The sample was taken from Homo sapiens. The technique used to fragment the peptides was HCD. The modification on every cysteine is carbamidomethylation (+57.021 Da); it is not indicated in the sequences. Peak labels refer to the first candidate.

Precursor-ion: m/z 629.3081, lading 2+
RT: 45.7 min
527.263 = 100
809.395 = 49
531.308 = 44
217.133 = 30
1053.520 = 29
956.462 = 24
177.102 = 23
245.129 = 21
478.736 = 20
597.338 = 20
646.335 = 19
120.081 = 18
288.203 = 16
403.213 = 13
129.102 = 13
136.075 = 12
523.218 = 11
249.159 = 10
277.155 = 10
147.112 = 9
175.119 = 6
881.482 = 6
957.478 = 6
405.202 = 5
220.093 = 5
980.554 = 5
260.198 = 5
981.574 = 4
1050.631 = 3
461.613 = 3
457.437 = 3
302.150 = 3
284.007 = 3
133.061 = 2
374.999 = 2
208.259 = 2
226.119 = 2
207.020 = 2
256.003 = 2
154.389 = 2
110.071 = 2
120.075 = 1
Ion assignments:
mz,ion
175.119,y1
403.213,y3
531.308,y4
646.335,y5
809.395,y6
405.202,y6(2+)
956.462,y7
478.736,y7(2+)
1053.520,y8
527.263,y8(2+)
302.150,b3
177.102,a2
217.133,int FP-28
245.129,int FP
523.218,int PFYD
120.081,F immonium
136.075,Y immonium
Proposed peptide: GFPFYDKPMR - very strong, 99%
Modifications: none
Error: +0.3 ppm
Share of listed intensity explained: 76%
Bond coverage: 7 of 9
Species: Homo sapiens
Measured neutral mass: 1256.602 Da
Order not shown by the fragments: G1-F2, P8-M9